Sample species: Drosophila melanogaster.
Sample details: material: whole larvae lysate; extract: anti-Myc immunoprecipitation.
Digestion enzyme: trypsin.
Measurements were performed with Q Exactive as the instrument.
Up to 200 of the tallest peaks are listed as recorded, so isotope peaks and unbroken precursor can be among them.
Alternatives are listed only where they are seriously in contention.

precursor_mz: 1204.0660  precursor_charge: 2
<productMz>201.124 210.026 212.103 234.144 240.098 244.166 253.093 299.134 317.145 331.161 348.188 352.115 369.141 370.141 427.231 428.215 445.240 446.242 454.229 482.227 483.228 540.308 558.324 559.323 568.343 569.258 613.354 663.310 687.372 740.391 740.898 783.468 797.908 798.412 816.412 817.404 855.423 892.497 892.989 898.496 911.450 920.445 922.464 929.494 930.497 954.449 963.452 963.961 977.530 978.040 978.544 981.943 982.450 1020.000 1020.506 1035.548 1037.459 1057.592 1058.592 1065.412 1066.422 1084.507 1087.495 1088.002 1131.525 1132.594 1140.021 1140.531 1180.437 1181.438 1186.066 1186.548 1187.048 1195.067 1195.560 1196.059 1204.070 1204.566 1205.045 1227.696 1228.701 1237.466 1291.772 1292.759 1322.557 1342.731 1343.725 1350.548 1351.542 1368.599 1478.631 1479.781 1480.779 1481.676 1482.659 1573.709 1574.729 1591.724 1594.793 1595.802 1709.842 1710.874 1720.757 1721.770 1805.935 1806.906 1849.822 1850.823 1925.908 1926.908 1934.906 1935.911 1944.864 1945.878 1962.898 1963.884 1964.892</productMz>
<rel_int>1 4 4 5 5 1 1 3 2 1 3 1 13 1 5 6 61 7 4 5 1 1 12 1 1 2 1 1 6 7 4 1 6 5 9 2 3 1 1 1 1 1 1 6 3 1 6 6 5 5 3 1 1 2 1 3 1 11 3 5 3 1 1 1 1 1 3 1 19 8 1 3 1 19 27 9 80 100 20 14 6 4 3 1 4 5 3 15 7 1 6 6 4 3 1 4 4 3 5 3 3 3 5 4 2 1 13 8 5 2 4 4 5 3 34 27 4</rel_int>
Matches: {"[Gln->pyro-Glu]-QQEISEDDHDGIKIEELPNSK": 0.99}
Modified residues: cyclisation to pyroglutamate on the N-terminus
Monoisotopic mass: 2406.1187 Da
Error: -0.5 ppm
Matched intensity: 85%
Cleavages seen: 18 of 20
Species: Drosophila melanogaster
Annotated peaks: 201.124 int. IS; 212.103 a2+; 234.144 y2+; 240.098 b2+; 253.093 int. DH; 299.134 int. PNS; 331.161 y3-NH3+; 348.188 y3+; 352.115 b3-NH3+; 369.141 b3+; 370.141 b3+ iso1; 427.231 y4-H2O+; 428.215 y4-NH3+; 445.240 y4+; 446.242 y4+ iso1; 454.229 a4+; 482.227 b4+; 483.228 b4+ iso1; 540.308 y5-H2O+; 558.324 y5+; 559.323 y5+ iso1; 569.258 b5+; 687.372 y6+; 740.391 y13++; 740.898 y13++ iso1; 797.908 y14++; 798.412 y14++ iso1; 816.412 y7+; 855.423 y15++; 929.494 y8+; 930.497 y8+ iso1; 954.449 y17-H2O++; 963.452 y17++; 963.961 y17++ iso1; 981.943 b17++; 982.450 b17++ iso1; 1020.000 y18++; 1020.506 y18++ iso1; 1057.592 y9+; 1058.592 y9+ iso1; 1065.412 b9+; 1066.422 b9+ iso1; 1084.507 y19++; 1087.495 b19++; 1088.002 b19++ iso1; 1140.021 y20-NH3++; 1140.531 y20-NH3++ iso1; 1180.437 b10+; 1181.438 b10+ iso1; 1195.067 p-H2O++; 1195.560 p-H2O++ iso1; 1196.059 p-H2O++ iso2; 1204.070 p++; 1204.566 p++ iso1; 1227.696 y11+; 1228.701 y11+ iso1; 1237.466 b11+; 1322.557 a12+; 1342.731 y12+; 1343.725 y12+ iso1; 1350.548 b12+; 1351.542 b12+ iso1; 1478.631 b13+; 1479.781 y13+; 1480.779 y13+ iso1; 1573.709 b14-H2O+; 1591.724 b14+; 1594.793 y14+; 1595.802 y14+ iso1; 1709.842 y15+; 1720.757 b15+; 1721.770 b15+ iso1; 1849.822 b16+; 1850.823 b16+ iso1; 1925.908 y17+; 1926.908 y17+ iso1; 1934.906 a17+; 1935.911 a17+ iso1; 1944.864 b17-H2O+; 1945.878 b17-H2O+ iso1; 1962.898 b17+